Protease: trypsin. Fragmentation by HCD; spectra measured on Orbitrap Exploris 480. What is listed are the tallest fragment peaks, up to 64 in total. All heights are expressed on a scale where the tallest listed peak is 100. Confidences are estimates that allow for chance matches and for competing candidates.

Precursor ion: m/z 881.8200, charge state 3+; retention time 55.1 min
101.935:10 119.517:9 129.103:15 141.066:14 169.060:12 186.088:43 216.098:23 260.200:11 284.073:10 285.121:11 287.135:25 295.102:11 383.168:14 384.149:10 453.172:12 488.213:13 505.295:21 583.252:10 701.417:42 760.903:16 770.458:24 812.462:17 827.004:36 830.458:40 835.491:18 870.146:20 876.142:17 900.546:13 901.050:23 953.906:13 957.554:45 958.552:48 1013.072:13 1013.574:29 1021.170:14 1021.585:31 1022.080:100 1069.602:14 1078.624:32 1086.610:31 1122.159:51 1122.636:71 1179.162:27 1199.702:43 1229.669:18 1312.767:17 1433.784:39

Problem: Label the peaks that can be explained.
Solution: 260.200 y2 +LK, 505.295 y5 +SSA, 701.417 y7 +PV, 830.458 y8 +E, 958.552 y9 +K, 1086.610 y10 +Q, 1199.702 y11 +L, 1312.767 y12 +I, 770.458 y14^2 +NL, 827.004 y15^2 +I, 900.546 y16^2 +F, 957.554 y17^2 +N, 1022.080 y18^2 +E, 1078.624 y19^2 +I, 1179.162 y21^2 +NS, 1229.669 y22^2 +T, 186.088 b2 +AN, 287.135 b3 +T, 488.213 b5 +NS, 129.103 y1-18, 812.462 y8-18, 1069.602 y10-17, 1013.072 y18-18^2, 1013.574 y18-17^2, 169.060 b2-17, 383.168 b4-18, 384.149 b4-17, 876.142 precursor-17^3, 216.098 int NT, 901.050 y16^2 iso1

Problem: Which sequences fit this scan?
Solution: ANTNSIENFINLILQKEPVSSALK 0.99

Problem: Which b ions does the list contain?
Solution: b2, b3 and b5.